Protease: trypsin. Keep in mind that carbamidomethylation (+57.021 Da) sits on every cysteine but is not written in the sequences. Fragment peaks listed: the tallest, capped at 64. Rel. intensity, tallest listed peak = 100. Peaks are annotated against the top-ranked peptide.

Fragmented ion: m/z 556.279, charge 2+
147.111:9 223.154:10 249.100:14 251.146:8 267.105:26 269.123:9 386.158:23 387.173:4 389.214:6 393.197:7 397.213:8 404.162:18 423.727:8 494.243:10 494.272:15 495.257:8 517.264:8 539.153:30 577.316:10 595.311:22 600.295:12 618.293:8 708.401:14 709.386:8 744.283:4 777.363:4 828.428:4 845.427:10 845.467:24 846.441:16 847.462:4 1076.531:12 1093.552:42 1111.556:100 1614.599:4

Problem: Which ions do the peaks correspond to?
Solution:
147.111 → y(1)+
397.213 → y(3)+
595.311 → y(5)+
708.401 → y(6)+
845.467 → y(7)+
267.105 → b(2)+
404.162 → b(3)+
618.293 → b(5)+
828.428 → y(7)-NH3+
249.100 → b(2)-H2O+
386.158 → b(3)-H2O+
600.295 → b(5)-H2O+
1111.556 → precursor+

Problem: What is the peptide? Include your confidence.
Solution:
- EHHITPSYK [0.99]

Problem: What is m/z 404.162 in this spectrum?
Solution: The m/z 404.162 peak is b(3)+, meaning the first 3 residues (EHH), charge 1+.

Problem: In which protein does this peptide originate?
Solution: Pyridine nucleotide-disulfide oxidoreductase (B0X56_04635, A0ABD6QWW5, Helicobacter pylori), residues 90 to 98 (not unique: other genes encoding it, 14).

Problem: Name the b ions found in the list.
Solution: b2, b3 and b5.

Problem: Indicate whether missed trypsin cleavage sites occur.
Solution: Zero.